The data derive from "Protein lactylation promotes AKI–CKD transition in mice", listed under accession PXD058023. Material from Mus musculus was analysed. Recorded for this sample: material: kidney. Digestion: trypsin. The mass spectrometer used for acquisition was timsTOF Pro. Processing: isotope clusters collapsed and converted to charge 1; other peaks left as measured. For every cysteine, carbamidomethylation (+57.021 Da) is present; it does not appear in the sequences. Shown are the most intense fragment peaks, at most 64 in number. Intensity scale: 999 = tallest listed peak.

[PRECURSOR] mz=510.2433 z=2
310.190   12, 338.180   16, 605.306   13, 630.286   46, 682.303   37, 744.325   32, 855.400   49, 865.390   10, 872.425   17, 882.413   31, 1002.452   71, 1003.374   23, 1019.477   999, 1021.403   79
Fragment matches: y5 682.303 | y6 +K[Lactyl] 882.413 | b2 +HK[Lactyl] 338.180 | b4 +YE 630.286 | b5 +N 744.325 | b6 +K 872.425 | y6-NH3 865.390 | b6-NH3 855.400 | a2 310.190 | prec 1019.477
Peptide call: HK[Lactyl]YENKE
Estimated probability: 90%
Modifications: lactylation on K2
Chemical formula: C44H66N12O16
Precursor error: +0.1 ppm
Neutral mass: 1018.472 Da
Stretches of unproven order: Y3-E4